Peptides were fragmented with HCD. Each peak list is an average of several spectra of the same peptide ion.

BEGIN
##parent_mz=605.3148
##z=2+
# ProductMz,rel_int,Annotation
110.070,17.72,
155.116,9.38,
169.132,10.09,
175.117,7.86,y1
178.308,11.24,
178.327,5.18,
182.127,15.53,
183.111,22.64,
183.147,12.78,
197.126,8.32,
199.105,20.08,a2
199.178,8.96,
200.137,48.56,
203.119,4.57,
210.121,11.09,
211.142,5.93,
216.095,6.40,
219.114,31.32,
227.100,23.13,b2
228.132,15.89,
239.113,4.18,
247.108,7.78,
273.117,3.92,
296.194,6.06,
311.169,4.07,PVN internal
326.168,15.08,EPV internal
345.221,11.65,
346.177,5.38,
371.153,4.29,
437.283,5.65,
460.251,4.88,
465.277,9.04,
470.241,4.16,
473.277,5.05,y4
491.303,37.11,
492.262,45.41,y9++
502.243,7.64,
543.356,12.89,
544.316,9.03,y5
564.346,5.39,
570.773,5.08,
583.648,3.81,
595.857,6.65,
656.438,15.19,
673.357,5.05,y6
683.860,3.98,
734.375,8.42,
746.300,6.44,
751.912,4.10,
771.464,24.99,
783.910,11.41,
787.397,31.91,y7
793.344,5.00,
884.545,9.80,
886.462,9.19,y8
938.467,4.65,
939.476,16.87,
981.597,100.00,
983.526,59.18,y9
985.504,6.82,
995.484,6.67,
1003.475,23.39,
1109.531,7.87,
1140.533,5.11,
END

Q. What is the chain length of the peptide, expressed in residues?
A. Length: 11 residues.

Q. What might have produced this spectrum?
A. PEPVNEALNAR (prob. 99%)